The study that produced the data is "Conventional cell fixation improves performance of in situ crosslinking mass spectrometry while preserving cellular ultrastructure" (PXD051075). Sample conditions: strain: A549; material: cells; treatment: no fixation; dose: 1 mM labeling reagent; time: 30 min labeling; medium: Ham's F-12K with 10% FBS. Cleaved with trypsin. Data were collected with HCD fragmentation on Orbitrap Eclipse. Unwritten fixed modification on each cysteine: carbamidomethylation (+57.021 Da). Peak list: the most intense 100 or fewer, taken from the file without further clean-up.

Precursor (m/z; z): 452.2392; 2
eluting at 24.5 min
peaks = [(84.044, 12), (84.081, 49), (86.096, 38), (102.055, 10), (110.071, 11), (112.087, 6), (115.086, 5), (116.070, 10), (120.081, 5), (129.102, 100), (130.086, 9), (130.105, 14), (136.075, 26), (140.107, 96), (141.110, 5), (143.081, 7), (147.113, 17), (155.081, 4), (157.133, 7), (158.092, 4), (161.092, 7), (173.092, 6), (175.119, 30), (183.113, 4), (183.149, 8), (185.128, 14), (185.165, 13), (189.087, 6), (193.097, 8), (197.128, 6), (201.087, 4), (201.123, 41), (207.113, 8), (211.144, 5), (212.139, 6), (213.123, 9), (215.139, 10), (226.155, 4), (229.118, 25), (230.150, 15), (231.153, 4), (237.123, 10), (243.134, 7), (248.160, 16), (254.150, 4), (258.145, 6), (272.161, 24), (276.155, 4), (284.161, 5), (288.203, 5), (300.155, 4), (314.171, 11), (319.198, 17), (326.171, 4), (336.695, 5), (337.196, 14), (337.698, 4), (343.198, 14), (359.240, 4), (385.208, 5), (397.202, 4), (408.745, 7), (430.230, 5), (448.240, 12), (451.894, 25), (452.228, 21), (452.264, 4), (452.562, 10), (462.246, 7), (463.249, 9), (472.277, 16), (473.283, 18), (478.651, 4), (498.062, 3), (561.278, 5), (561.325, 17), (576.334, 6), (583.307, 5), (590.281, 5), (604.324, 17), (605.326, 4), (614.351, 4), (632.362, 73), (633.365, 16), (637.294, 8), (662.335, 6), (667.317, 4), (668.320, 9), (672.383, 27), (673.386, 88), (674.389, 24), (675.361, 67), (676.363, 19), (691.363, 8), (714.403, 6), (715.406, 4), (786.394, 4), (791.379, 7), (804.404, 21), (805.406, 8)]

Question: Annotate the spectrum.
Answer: 175.119 y1, 359.240 y2, 473.283 y3, 604.324 y4, 675.361 y5, 804.404 y6, 229.118 b2, 300.155 b3, 158.092 y1-NH3, 786.394 y6-H2O, 201.123 a2, 272.161 a3, 84.044 imm. E-H2O, 102.055 imm. E, 112.087 imm. R-NH3, 605.326 y4+i, 676.363 y5+i, 805.406 y6+i

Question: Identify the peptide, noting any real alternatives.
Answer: VEAMNK[Propionyl]R
Confidence: 0.90
Other possibilities: none close

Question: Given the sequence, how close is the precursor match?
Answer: Calculated m/z 452.2395 implies an error of -0.6 ppm.

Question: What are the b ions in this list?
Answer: b2 and b3.

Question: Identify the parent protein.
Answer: X-ray repair cross-complementing protein 6 (XRCC6, P12956, Homo sapiens), residues 511 to 517.

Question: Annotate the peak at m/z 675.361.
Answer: The peak at m/z 675.361 comes from y5, that is, the last 5 residues (AMNKR), charge 1+.